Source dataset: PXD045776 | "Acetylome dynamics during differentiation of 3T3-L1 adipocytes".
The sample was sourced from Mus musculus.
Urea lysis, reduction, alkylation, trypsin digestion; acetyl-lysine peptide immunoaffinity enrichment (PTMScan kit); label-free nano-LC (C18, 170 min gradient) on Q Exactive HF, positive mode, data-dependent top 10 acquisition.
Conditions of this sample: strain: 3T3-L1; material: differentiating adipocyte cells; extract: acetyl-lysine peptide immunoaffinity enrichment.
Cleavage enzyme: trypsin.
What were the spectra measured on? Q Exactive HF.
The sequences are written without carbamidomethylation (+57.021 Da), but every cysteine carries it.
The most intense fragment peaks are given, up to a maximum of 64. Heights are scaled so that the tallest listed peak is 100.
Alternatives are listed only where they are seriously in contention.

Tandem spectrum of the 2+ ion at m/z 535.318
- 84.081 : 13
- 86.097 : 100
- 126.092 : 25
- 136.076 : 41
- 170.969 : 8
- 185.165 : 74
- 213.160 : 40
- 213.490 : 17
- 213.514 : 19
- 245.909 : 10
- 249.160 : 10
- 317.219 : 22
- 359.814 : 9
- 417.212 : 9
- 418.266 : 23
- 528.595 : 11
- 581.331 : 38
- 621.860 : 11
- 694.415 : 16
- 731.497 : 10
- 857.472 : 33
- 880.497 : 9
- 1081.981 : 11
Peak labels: 86.097 is immonium L/I | 185.165 is a2 | 136.076 is immonium Y | 213.160 is b2 | 581.331 is y4 | 857.472 is y6 | 126.092 is immonium K(ac)-17 | 418.266 is y3 | 317.219 is y2 | 694.415 is y5 | 84.081 is immonium K-17
Best candidate: IVYLYTK(ac)K
ID confidence: leaning, 75%
Close rivals: IVYLYTKK(ac) [doubtful, 20%]
Protein's organism: Mus musculus